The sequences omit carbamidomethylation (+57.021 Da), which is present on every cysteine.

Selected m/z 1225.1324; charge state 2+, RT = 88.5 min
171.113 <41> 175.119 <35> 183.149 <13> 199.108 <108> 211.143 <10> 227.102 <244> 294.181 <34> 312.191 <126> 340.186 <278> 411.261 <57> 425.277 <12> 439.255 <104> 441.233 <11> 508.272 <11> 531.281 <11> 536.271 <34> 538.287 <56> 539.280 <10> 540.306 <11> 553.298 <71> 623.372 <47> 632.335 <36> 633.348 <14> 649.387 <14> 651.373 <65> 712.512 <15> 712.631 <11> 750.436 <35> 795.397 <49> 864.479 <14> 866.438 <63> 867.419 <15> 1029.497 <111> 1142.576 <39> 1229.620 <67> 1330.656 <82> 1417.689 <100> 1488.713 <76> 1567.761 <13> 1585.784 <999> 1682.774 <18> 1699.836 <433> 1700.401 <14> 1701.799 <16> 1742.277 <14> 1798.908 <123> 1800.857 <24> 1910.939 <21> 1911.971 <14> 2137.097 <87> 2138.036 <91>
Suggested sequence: TPIPEIVNPASTSLYAYTNLER 99%
Molecular formula: C110H173N27O36
Error: -1.4 ppm
Matched intensity: 91%
Cleavages seen: 17 of 21
Organism: Apis mellifera
Stretches of unproven order: T1-P2, P4-E5, N19-E21
Fragment annotation:
| m/z | ion |
|---|---|
| 171.113 | a2 |
| 175.119 | y1 |
| 183.149 | int(PI-CO) |
| 199.108 | b2 |
| 211.143 | int(PI) |
| 227.102 | int(PE) |
| 294.181 | b3-H2O |
| 312.191 | b3 |
| 340.186 | int(IPE) |
| 439.255 | int(PEIV) |
| 531.281 | y4 |
| 538.287 | b5 |
| 553.298 | int(PEIVN) |
| 623.372 | a6 |
| 632.335 | y5 |
| 633.348 | b6-H2O |
| 649.387 | int(PIPEIV) |
| 651.373 | b6 |
| 750.436 | b7 |
| 795.397 | y6 |
| 864.479 | b8 |
| 866.438 | y7 |
| 1029.497 | y8 |
| 1142.576 | y9 |
| 1229.620 | y10 |
| 1330.656 | y11 |
| 1417.689 | y12 |
| 1488.713 | y13 |
| 1567.761 | y14-H2O |
| 1585.784 | y14 |
| 1682.774 | y15-NH3 |
| 1699.836 | y15 |
| 1798.908 | y16 |
| 1911.971 | y17 |
| 2138.036 | y19 |

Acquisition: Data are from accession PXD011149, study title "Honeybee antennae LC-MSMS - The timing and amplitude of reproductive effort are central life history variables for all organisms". The sample was obtained from Apis mellifera. Proteolysis: trypsin. Tandem mass spectra were obtained on Q Exactive.